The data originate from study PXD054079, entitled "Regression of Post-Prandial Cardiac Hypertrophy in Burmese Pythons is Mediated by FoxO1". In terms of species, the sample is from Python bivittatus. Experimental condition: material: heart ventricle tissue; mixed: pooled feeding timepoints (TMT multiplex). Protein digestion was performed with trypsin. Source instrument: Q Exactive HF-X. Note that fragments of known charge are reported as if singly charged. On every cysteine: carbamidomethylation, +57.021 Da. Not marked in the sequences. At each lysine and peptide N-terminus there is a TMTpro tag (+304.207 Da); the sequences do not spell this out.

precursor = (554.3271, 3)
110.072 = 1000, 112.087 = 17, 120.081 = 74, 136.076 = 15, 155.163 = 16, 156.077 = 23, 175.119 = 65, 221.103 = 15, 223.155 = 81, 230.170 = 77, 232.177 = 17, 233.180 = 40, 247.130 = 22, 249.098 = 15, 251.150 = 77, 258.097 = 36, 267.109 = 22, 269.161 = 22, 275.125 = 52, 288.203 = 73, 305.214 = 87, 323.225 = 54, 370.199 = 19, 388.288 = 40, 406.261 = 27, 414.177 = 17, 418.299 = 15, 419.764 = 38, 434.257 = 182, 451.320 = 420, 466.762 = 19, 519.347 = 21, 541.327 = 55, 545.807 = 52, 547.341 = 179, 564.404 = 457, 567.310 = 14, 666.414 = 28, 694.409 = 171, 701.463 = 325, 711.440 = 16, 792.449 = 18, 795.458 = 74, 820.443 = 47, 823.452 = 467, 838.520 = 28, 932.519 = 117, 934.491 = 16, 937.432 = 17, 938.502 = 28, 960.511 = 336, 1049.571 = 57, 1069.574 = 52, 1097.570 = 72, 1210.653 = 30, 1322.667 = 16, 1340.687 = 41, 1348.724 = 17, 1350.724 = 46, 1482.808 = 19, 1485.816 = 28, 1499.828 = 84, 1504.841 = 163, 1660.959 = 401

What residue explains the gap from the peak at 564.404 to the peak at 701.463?
With a residue mass of 137.059, histidine (H) matches the gap of 137.059.

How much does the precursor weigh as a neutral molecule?
1659.959 Da [(m/z − 1.00728) × 3].

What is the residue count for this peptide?
8 residues long.

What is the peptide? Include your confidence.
{"EIFEHHLK": "99%"}

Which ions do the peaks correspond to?
mz,ion
110.072,Imm-H
120.081,Imm-F
223.155,int(HL-CO)
247.130,int(HH-CO)
249.098,int(EH-H2O)
251.150,int(HL)
267.109,int(EH)
275.125,int(HH)
305.214,intact tag
406.261,a1+
414.177,int(FEH)
419.764,y4++
434.257,b1+
451.320,y1+
519.347,a2+
547.341,b2+
564.404,y2+
666.414,a3+
694.409,b3+
701.463,y3+
795.458,a4+
823.452,b4+
838.520,y4+
932.519,a5+
960.511,b5+
1069.574,a6+
1097.570,b6+
1210.653,b7+
1660.959,p+

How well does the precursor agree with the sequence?
The calculated value is m/z 554.3271, and the resulting error is +0.1 ppm.

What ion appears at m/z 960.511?
The ion b5+ accounts for m/z 960.511: the first 5 residues (EIFEH), charge 1+.

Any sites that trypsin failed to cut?
Missed sites: 0.